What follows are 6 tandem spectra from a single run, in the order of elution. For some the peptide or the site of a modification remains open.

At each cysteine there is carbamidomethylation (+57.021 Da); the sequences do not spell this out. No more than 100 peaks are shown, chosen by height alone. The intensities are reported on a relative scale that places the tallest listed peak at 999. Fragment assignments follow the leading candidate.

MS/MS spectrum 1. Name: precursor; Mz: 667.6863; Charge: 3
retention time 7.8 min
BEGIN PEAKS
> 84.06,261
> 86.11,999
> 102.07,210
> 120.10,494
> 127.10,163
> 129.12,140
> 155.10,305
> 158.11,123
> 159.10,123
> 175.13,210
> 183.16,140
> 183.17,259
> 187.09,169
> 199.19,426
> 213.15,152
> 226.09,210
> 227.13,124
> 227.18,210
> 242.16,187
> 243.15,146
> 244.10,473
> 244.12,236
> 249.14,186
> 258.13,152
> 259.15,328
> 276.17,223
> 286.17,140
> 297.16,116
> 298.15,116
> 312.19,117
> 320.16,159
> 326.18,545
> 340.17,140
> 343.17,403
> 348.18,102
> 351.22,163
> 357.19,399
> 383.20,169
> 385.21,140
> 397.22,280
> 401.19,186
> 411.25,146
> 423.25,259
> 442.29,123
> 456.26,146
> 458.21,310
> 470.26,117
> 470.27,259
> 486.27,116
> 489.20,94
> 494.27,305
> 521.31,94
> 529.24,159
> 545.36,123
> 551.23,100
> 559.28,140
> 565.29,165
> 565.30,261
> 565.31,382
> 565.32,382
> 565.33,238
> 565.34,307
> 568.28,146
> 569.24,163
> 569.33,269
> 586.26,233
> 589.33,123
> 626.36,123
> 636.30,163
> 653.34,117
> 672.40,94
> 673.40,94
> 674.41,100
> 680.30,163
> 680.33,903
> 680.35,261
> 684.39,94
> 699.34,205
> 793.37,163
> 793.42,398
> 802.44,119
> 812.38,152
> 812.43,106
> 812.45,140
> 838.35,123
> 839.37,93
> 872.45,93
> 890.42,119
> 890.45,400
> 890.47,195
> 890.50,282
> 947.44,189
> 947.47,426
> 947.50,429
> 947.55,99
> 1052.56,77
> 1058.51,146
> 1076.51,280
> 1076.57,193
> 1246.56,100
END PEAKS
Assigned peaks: none
Leading candidate: not identified

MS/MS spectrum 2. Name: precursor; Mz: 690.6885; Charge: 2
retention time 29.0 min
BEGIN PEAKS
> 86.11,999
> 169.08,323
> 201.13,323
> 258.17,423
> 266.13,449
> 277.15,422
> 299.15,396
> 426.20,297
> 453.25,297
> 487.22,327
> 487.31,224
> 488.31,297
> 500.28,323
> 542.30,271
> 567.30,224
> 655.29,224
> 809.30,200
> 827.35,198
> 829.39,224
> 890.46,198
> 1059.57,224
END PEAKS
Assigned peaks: none
Leading candidate: no reliable match

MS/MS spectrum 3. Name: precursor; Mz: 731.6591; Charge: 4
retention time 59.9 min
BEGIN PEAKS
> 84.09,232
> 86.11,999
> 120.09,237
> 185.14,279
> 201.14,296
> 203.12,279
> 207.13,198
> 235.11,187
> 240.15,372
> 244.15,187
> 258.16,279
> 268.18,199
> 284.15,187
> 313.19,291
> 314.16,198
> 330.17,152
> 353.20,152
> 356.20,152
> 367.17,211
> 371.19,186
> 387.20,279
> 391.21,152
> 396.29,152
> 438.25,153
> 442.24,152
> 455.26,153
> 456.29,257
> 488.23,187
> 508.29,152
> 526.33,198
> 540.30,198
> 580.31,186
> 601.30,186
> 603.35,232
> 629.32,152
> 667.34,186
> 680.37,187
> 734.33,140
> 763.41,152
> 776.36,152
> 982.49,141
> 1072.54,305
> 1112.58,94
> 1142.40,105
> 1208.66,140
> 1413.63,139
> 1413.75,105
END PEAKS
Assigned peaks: none
Leading candidate: not identified

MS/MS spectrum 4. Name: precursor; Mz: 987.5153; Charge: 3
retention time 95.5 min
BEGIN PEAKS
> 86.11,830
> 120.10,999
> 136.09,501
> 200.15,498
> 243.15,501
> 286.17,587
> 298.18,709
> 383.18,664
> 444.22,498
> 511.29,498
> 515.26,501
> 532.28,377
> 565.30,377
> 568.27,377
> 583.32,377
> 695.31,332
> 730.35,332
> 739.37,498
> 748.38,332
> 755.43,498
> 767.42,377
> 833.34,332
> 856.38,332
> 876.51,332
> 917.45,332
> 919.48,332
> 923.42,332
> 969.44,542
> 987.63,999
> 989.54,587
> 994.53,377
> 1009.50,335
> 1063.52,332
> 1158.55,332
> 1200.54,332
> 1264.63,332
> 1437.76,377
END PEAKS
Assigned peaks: none
Leading candidate: none found

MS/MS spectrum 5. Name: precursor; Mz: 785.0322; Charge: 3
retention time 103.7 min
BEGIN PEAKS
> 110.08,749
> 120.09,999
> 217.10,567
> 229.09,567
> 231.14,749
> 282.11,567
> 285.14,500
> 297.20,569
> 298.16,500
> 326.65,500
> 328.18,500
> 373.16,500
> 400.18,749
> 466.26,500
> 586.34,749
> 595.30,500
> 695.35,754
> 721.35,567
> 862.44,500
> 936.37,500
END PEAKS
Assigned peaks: none
Leading candidate: no peptide assigned

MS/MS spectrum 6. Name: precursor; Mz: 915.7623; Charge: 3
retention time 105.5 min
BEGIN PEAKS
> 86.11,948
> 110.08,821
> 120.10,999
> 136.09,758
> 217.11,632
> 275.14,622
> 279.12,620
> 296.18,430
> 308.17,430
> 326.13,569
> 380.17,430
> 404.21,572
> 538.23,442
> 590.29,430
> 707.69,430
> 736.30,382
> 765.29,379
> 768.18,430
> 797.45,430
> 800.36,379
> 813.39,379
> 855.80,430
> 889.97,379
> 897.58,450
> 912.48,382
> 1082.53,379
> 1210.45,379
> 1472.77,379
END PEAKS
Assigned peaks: none
Leading candidate: no peptide assigned

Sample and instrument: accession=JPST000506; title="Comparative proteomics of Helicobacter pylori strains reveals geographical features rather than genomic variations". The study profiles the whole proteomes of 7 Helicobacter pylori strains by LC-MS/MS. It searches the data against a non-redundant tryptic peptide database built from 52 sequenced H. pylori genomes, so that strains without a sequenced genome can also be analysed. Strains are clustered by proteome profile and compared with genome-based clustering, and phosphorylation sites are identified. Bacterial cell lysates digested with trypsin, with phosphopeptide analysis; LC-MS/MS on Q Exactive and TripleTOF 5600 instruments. Sample details: organism: Helicobacter pylori. Enzyme used for proteolysis: trypsin.